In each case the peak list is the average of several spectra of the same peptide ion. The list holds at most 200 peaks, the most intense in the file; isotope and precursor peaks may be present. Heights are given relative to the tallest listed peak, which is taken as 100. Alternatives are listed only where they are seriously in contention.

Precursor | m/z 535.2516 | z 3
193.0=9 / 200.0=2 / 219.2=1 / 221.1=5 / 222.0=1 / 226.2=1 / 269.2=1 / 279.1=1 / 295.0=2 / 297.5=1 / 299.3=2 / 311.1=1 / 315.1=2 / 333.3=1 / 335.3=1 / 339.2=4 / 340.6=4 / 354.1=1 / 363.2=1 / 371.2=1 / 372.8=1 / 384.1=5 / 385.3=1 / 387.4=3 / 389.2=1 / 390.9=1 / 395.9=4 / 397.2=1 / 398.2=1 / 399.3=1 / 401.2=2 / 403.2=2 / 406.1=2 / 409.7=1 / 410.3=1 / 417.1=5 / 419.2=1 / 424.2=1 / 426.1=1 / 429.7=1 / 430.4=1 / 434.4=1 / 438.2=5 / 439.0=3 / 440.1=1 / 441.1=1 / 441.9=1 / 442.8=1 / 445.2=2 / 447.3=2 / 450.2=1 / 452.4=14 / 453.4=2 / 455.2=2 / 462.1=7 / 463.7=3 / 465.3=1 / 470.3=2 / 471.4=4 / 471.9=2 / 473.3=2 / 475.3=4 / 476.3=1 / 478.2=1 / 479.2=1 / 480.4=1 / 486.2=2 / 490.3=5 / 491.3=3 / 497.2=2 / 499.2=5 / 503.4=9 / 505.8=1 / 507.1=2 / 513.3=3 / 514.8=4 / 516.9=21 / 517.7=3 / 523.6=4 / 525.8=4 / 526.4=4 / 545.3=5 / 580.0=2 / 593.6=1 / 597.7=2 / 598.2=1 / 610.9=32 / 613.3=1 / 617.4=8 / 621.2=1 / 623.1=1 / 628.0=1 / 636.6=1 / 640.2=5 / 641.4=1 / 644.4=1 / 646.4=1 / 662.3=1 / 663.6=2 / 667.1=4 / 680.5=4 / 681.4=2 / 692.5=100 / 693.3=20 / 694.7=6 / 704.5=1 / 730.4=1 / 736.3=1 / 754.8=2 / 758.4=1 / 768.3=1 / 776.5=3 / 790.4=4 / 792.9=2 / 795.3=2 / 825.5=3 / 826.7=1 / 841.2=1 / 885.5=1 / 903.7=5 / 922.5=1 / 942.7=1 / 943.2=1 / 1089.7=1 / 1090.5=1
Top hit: GYYMFFDPIHWK (prob. 99%)
Calculated monoisotopic mass: 1602.7330 Da
Bond coverage: 6 of 11
From protein: General negative regulator of transcription subunit 2 (not2, P87240)
Protein's organism: Schizosaccharomyces pombe
Order taken from the database: G1-Y2, F6-D7, P8-I9, H10-K12
Fragment assignments:
  193.0 a2
  221.1 b2
  384.1 b3
  385.3 b3 M+1
  452.4 y3-H2O
  453.4 y3-H2O M+1
  470.3 y3
  471.9 y7++
  497.2 b4-H2O
  545.3 y8++
  610.9 y9++
  680.5 y5
  681.4 y5 M+1
  692.5 y10++

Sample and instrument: Sample: Schizosaccharomyces pombe. Ions fragmented via CID. Fragments were measured at unit resolution, so match them within 0.5 m/z.